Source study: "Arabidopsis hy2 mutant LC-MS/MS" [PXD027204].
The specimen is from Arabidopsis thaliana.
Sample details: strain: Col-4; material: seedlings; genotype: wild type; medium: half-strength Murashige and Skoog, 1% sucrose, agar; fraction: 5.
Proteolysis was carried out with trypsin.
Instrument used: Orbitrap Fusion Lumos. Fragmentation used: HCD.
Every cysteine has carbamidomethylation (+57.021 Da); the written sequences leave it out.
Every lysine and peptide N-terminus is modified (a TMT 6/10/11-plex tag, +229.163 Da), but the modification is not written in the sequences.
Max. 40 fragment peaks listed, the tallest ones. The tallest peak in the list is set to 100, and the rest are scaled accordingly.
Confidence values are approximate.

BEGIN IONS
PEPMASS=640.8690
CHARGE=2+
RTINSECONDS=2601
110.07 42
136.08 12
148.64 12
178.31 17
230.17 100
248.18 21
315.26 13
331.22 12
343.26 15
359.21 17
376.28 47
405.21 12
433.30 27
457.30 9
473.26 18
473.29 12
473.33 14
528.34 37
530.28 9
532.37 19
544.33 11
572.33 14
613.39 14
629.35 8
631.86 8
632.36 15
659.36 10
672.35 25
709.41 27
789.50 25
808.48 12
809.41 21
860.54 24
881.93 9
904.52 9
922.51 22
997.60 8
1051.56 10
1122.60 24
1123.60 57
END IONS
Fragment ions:
y1 +K: 376.28
y4 +GFE: 709.41
y5 +V: 808.48
b1 +E: 359.21
b2 +N: 473.26
b3 +V: 572.33
b4 +G: 629.35
y6-H2O: 904.52
a1: 331.22
a3: 544.33
precursor-H2O++: 631.86
intact tag: 230.17
Candidates:
1) ENVGFEK (confident, 99%)
Modified residues: only the fixed ones | Calculated mass: 1279.7178 Da | Cleavages seen: 5 of 6